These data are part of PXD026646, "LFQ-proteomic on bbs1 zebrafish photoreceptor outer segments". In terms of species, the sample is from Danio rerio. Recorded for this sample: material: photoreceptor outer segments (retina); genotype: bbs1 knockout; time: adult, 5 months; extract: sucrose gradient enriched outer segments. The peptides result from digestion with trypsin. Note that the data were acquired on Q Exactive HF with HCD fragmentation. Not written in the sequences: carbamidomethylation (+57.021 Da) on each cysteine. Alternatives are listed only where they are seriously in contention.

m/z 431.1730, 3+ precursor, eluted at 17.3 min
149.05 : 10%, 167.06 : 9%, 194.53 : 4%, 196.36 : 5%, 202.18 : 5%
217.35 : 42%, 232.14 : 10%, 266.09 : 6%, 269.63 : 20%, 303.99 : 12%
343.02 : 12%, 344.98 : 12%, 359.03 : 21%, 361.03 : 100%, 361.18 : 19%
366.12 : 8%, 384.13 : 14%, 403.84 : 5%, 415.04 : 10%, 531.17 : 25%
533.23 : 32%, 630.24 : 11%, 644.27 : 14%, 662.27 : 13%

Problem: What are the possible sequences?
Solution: HMDM(+15.99)VEGDEGR
ID confidence: 0.98

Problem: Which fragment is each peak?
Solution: 232.14 y2; 361.18 y3; 533.23 y5; 662.27 y6; 384.13 b3; 531.17 b4; 266.09 b4^2; 630.24 b5; 644.27 y6-H2O; 366.12 b3-H2O

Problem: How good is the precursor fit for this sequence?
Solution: The calculated m/z is 431.1729, so the error is +0.2 ppm.

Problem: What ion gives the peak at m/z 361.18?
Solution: The annotation at m/z 361.18 is y3, which stands for the last 3 residues (EGR), charge 1+.

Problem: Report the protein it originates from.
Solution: hexokinase (hk1, Q7ZUM3), residues 244 to 254.